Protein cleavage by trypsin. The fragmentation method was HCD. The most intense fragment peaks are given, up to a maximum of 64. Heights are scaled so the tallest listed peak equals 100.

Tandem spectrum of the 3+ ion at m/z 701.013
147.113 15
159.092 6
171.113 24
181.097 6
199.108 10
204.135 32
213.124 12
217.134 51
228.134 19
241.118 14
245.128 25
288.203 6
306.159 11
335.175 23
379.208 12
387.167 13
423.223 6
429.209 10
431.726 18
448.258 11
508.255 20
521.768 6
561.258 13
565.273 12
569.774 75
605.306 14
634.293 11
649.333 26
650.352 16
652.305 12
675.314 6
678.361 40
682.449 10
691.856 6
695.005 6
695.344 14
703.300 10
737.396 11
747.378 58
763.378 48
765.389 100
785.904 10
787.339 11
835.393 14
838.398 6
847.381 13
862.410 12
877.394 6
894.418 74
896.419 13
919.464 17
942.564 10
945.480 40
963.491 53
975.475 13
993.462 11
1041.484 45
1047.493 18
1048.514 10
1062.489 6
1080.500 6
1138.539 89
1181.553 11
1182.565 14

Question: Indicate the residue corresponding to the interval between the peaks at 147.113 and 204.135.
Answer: The gap is 57.022, which matches glycine (G), residue mass 57.021.

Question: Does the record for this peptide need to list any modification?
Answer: No reportable modification.

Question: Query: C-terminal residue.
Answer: K, that is, lysine.

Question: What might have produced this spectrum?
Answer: LGAHEGLSPTPFMNSNLMGK [0.99]

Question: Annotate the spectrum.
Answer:
765.389  b8+
1138.539  y10+
569.774  y10++
894.418  y8+
747.378  b8-H2O+
963.491  b10+
217.134  int(PF-CO)
763.378  y7+
1041.484  y9+
678.361  b7+
945.480  b10-H2O+
204.135  y2+
649.333  y6+
245.128  int(PF)
171.113  b2+
335.175  y3+
508.255  b5+
228.134  int(NL)
431.726  b9++
147.113  y1+
695.344  parent-H2O+++ 13C
561.258  y10-NH3++
379.208  b4+
565.273  b6+
448.258  y4+
737.396  a8+
429.209  int(NSNL)
199.108  int(PT)
181.097  int(PT-H2O)
521.768  b11-H2O++
877.394  y8-NH3+
695.005  parent-H2O+++

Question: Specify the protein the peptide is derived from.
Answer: Transcription factor 12 (TCF12, Q99081), residues 91 to 110.

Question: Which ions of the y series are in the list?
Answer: y1, y2, y3, y4, y6, y7, y8, y9 and y10.